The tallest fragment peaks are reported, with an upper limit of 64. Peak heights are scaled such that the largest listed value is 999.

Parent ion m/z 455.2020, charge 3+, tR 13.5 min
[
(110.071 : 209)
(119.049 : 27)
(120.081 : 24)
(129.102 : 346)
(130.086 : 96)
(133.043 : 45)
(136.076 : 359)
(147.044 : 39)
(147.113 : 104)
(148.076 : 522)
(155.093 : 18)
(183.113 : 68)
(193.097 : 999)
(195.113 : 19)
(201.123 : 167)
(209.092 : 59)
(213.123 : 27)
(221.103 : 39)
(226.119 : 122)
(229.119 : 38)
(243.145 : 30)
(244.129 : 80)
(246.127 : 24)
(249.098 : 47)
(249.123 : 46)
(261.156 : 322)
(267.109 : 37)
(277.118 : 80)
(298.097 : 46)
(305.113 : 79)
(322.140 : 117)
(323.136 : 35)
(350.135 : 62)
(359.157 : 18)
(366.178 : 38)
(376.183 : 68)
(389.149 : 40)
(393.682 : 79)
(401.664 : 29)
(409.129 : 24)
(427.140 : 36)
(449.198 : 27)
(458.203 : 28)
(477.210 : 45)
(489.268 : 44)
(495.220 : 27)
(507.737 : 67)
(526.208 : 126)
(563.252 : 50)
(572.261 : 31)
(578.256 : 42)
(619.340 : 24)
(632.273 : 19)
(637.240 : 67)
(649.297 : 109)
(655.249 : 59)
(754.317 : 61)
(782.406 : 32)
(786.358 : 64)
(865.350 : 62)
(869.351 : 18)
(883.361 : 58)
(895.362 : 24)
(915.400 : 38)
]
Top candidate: [Carbamidomethyl]-YEVEHC[Carbamidomethyl]LDNK (85%) / YE[Carbamidomethyl]VEHC[Carbamidomethyl]LDNK (5%)
Positional isomers that this scan does not fully resolve.
Modified residues: carbamidomethylation on the N-terminus and carbamidomethylation on C6; Explained intensity: 69%; Cleavages seen: 9 of 9; Residues whose order the peaks leave open: none
Fragment annotation for the first candidate:
[
(110.071 : 209) Imm-H
(119.049 : 27) ?
(120.081 : 24) ?
(129.102 : 346) y1-H2O
(130.086 : 96) y1-NH3
(133.043 : 45) Imm-C(cam)
(136.076 : 359) Imm-Y
(147.044 : 39) ?
(147.113 : 104) y1
(148.076 : 522) ?
(155.093 : 18) ?
(183.113 : 68) ?
(193.097 : 999) a1
(195.113 : 19) ?
(201.123 : 167) int EV-CO
(209.092 : 59) ?
(213.123 : 27) ?
(221.103 : 39) ?
(226.119 : 122) ?
(229.119 : 38) int EV
(243.145 : 30) y2-H2O
(244.129 : 80) y2-NH3
(246.127 : 24) ?
(249.098 : 47) int EH-H2O
(249.123 : 46) ?
(261.156 : 322) y2
(267.109 : 37) int EH
(277.118 : 80) ?
(298.097 : 46) int HC[Carbamidomethyl]
(305.113 : 79) ?
(322.140 : 117) a2
(323.136 : 35) ?
(350.135 : 62) b2
(359.157 : 18) y3-NH3
(366.178 : 38) int VEH
(376.183 : 68) y3
(389.149 : 40) int C[Carbamidomethyl]LD
(393.682 : 79) y6++
(401.664 : 29) ?
(409.129 : 24) int EHC[Carbamidomethyl]-H2O
(427.140 : 36) int EHC[Carbamidomethyl]
(449.198 : 27) ?
(458.203 : 28) y7++
(477.210 : 45) ?
(489.268 : 44) y4
(495.220 : 27) int EVEH
(507.737 : 67) y8++
(526.208 : 126) int VEHC[Carbamidomethyl]
(563.252 : 50) y9-H2O++
(572.261 : 31) y9++
(578.256 : 42) ?
(619.340 : 24) ?
(632.273 : 19) y5-NH3
(637.240 : 67) ?
(649.297 : 109) y5
(655.249 : 59) ?
(754.317 : 61) ?
(782.406 : 32) ?
(786.358 : 64) y6
(865.350 : 62) ?
(869.351 : 18) ?
(883.361 : 58) ?
(895.362 : 24) ?
(915.400 : 38) y7
]

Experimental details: The protein sample was treated with trypsin for digestion. Acquisition instrument: Q Exactive.